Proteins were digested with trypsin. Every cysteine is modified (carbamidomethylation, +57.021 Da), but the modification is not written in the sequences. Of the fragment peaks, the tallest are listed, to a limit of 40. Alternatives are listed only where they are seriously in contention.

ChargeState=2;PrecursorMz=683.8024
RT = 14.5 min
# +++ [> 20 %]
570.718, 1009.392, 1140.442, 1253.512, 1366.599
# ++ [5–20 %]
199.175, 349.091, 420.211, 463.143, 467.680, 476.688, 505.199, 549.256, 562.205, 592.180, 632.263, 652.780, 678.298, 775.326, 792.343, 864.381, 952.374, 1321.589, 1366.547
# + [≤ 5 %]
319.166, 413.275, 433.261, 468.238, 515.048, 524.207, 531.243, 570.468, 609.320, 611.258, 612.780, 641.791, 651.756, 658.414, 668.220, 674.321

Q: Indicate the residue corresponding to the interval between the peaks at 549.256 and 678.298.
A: Gap 129.042: glutamate (E), residue mass 129.043.

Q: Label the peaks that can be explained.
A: 319.166 y(3)+ +GSR; 420.211 y(4)+ +T; 549.256 y(5)+ +E; 678.298 y(6)+ +E; 792.343 y(7)+ +N; 952.374 y(8)+ +C; 476.688 y(8)++; 1009.392 y(9)+ +G; 505.199 y(9)++; 570.718 y(10)++ +M; 1253.512 y(11)+ +I; 531.243 y(5)-H2O+; 467.680 y(8)-H2O++; 562.205 y(10)-NH3++; 1366.599 precursor+

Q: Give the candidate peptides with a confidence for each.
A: {"LIMGCNEETGSR": "99%"}

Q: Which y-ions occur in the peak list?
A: y3, y4, y5, y6, y7, y8, y9, y10 and y11.

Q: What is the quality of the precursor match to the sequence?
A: Theory gives m/z 683.8081; the error is then -8.4 ppm.